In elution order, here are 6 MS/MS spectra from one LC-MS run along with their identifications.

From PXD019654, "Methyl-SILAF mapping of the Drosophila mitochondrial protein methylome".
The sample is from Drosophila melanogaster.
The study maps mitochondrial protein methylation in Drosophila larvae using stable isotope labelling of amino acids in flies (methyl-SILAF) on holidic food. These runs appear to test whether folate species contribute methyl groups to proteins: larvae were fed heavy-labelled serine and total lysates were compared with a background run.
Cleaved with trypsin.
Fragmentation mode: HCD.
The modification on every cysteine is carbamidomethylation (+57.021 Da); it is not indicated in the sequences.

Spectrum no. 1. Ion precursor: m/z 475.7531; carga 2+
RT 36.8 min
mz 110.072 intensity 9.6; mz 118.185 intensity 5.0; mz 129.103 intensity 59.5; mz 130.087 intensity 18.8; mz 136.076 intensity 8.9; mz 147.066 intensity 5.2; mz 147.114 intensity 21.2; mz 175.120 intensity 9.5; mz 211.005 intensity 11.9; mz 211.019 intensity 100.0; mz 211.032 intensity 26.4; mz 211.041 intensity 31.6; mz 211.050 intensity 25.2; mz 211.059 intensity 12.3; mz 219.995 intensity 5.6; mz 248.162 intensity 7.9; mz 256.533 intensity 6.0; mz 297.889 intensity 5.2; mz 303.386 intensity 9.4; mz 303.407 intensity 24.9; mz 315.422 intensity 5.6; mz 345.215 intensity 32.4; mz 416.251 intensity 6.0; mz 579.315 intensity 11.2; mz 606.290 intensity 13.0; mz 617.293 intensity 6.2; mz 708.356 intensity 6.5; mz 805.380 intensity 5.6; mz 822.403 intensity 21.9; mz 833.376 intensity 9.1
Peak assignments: 147.114: y1, 248.162: y2, 345.215: y3, 416.251: y4, 579.315: y5, 708.356: y6, 822.403: y7, 606.290: b5, 129.103: y1-H2O, 130.087: y1-NH3, 805.380: y7-NH3, 136.076: Y immonium
Candidate: KNEYAPTK (0.99)
Calculated monoisotopic mass: 949.4869 Da
Mass error: +5.0 ppm
Bonds covered: 7 of 7
Taxon: Drosophila melanogaster

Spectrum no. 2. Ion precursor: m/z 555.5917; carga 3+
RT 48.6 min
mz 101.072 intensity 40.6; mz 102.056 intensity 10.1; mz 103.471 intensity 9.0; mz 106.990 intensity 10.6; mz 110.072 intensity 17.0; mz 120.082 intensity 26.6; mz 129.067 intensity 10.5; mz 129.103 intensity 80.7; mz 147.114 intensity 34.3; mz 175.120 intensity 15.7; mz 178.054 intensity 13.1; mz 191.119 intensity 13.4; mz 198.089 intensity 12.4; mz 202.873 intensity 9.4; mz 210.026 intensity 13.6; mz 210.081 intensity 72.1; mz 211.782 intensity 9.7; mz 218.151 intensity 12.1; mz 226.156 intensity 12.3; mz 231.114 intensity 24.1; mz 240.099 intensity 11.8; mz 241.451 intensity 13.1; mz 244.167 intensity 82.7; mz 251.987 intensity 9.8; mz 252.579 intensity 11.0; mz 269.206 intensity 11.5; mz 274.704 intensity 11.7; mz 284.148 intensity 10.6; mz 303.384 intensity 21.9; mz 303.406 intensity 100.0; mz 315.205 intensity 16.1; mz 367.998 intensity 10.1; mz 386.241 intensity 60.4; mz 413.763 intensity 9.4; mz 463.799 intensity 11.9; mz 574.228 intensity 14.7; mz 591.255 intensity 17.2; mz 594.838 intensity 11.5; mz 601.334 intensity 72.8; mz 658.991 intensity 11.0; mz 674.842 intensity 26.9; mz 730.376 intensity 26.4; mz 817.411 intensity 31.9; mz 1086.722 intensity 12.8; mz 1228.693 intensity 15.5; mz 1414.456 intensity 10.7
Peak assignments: 147.114: y1, 218.151: y2, 386.241: y4, 601.334: y7, 730.376: y8, 817.411: y9, 129.103: y1-H2O, 574.228: b5-H2O, 101.072: a1, 102.056: E immonium, 120.082: F immonium
Candidate: QFNDSQQSEGSAPAAK (0.90)
Calculated monoisotopic mass: 1663.7438 Da
Mass error: +5.7 ppm
Bonds covered: 6 of 15
Taxon: Drosophila melanogaster

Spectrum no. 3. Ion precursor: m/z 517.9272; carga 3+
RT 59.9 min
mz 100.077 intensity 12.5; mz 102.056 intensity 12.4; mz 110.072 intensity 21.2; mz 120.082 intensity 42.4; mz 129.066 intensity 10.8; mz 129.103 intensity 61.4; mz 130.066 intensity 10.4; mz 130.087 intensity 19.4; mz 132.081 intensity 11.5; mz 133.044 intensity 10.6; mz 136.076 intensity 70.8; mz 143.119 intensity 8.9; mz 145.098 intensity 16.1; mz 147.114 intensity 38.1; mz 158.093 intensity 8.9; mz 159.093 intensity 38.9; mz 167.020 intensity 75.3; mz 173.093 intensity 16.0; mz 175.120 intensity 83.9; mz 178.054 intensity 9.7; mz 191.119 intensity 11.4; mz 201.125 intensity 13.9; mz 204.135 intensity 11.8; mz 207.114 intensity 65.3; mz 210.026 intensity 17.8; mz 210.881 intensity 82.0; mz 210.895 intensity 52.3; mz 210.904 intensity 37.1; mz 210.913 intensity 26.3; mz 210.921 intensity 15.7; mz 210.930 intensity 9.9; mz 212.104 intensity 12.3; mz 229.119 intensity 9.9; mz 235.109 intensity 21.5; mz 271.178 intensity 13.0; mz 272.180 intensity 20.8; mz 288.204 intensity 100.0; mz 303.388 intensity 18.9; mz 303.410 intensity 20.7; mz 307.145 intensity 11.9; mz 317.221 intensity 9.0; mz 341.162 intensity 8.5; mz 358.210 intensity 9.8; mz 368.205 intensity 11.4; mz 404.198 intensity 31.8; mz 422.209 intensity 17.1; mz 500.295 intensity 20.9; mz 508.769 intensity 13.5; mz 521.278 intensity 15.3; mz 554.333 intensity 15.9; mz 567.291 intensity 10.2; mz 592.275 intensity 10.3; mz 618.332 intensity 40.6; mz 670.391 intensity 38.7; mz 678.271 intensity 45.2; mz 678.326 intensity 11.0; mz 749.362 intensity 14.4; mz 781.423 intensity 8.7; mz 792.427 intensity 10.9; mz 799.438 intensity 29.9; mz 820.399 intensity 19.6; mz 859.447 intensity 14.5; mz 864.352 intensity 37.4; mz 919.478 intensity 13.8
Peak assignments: 147.114: y1, 204.135: y2, 422.209: y4, 521.278: y5, 618.332: y6, 212.104: b2, 678.326: b6, 749.362: b7, 820.399: b8, 129.103: y1-H2O, 130.087: y1-NH3, 358.210: y4-CH4SO, 404.198: y4-H2O, 554.333: y6-CH4SO, 102.056: E immonium, 110.072: H immonium
Candidate: NPSHLEAANPVAM(ox)GK (0.90)
Calculated monoisotopic mass: 1550.7511 Da
Mass error: +5.6 ppm
Bonds covered: 9 of 14
Taxon: Drosophila melanogaster

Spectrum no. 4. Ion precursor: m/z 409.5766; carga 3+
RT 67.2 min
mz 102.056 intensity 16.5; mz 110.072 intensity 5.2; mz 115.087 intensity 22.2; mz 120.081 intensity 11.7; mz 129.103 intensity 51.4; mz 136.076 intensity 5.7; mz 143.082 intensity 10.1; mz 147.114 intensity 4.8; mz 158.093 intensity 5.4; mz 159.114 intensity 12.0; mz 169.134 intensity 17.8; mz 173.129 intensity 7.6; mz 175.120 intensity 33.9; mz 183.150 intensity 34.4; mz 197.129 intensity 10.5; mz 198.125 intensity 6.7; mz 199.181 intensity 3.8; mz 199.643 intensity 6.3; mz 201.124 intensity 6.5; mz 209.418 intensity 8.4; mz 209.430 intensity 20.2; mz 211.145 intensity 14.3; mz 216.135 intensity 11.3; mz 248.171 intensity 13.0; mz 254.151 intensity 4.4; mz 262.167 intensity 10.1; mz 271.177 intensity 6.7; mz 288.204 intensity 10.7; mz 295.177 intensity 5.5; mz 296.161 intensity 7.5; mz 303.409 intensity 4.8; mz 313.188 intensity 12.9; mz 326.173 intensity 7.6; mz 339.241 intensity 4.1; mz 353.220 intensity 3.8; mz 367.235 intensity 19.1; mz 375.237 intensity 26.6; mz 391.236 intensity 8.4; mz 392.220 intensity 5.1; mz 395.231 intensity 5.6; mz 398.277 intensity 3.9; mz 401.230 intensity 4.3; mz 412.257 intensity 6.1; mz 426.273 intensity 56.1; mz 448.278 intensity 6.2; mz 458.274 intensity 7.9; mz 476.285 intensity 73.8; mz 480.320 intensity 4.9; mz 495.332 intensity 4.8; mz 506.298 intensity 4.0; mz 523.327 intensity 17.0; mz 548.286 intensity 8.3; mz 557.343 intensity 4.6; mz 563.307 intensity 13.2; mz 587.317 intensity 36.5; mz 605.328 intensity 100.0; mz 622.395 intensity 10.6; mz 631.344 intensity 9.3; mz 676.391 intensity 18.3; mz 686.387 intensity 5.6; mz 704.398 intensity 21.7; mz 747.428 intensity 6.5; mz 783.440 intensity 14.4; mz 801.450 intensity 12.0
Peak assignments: 175.120: y1, 288.204: y2, 375.237: y3, 476.285: y4, 605.328: y5, 704.398: y6, 801.450: y7, 401.230: y7 2+, 506.298: y9 2+, 216.135: b2, 313.188: b3, 426.273: b4, 523.327: b5, 262.167: b5 2+, 622.395: b6, 158.093: y1-NH3, 271.177: y2-NH3, 458.274: y4-H2O, 587.317: y5-H2O, 686.387: y6-H2O, 783.440: y7-H2O, 392.220: y7-H2O 2+, 198.125: b2-H2O, 295.177: b3-H2O, 296.161: b3-NH3, 398.277: a4, 495.332: a5, 169.134: int(PV-CO), 173.129: int(SI-CO), 183.150: int(PI-CO), 197.129: int(PV), 201.124: int(SI), 211.145: int(PI), 326.173: int(PVE), 339.241: int(KPI), 102.056: E immonium
Candidate: SKPIPVETSIR (0.98)
Calculated monoisotopic mass: 1225.7030 Da
Mass error: +4.0 ppm
Bonds covered: 9 of 10
Taxon: Drosophila melanogaster
Probably co-isolated: AALDSLTK/2 at m/z 409.74, with 143.082: b2, 147.114: y1, 448.278: y4, 563.307: y5, 676.391: y6, 747.428: y7

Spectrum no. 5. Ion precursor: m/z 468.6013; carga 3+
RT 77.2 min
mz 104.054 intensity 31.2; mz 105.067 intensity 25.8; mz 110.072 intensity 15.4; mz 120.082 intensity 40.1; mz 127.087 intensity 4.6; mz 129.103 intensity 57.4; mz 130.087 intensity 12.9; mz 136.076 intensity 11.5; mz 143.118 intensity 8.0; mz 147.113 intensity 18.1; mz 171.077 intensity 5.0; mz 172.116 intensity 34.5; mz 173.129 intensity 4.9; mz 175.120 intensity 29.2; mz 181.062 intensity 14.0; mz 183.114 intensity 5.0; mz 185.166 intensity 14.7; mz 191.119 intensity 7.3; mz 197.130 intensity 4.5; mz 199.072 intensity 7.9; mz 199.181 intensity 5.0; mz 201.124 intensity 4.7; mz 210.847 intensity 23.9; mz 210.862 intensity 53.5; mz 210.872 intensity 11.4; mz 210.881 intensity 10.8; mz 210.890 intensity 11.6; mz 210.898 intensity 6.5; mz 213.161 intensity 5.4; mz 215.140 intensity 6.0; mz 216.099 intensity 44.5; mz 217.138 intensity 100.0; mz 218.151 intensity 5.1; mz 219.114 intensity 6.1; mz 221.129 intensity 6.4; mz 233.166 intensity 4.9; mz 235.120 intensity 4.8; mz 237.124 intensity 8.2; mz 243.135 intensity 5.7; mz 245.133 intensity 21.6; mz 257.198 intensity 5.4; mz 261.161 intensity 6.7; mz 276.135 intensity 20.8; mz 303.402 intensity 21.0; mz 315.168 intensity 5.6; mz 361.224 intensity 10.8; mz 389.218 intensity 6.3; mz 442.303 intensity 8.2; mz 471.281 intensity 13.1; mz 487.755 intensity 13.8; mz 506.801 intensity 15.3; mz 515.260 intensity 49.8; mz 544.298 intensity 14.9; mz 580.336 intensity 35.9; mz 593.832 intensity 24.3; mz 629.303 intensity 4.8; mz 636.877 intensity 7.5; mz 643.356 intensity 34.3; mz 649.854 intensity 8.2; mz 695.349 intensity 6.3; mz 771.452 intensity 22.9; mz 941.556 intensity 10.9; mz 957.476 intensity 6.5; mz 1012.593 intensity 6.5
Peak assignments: 175.120: y1, 515.260: y4, 643.356: y5, 771.452: y6, 941.556: y8, 471.281: y8 2+, 1012.593: y9, 506.801: y9 2+, 580.336: y10 2+, 636.877: y11 2+, 245.133: b2, 217.138: a2, 276.135: int(FAG), 389.218: int(IFAG), 104.054: M immonium, 120.082: F immonium
Candidate: MIFAGLKKPNER (0.99)
Calculated monoisotopic mass: 1402.7755 Da
Mass error: +4.7 ppm
Bonds covered: 8 of 11
Taxon: Drosophila melanogaster

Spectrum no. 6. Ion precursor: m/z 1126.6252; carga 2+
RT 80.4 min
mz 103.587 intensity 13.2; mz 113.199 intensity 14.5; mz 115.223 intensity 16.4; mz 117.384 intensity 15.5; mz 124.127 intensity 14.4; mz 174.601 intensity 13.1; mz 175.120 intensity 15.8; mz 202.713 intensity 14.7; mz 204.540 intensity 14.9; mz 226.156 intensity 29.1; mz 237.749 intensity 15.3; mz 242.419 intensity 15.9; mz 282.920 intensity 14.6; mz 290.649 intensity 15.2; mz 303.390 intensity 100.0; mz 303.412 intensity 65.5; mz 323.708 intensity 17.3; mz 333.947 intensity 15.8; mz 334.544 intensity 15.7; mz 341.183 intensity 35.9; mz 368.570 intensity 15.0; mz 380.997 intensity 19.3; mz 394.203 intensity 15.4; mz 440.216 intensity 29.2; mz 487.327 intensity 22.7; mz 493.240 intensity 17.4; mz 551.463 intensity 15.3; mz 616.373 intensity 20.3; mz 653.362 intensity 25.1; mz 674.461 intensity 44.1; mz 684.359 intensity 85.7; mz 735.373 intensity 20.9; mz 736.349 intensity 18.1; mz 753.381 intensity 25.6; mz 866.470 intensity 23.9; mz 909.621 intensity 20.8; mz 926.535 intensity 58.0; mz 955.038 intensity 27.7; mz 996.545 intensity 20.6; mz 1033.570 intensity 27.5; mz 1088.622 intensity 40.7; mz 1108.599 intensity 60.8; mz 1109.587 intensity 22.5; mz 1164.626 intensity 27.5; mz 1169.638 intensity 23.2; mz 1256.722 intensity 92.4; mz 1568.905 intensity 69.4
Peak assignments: 175.120: y1, 1088.622: y10, 1256.722: y12, 1568.905: y15, 955.038: y18 2+, 684.359: b6, 996.545: b9, 1164.626: b11, 341.183: int(PKD), 653.362: int(PKDPSK)
Candidate: ITEPKDPSKPAPPPNPAQVLR (0.90)
Calculated monoisotopic mass: 2251.2325 Da
Mass error: +1.5 ppm
Bonds covered: 5 of 20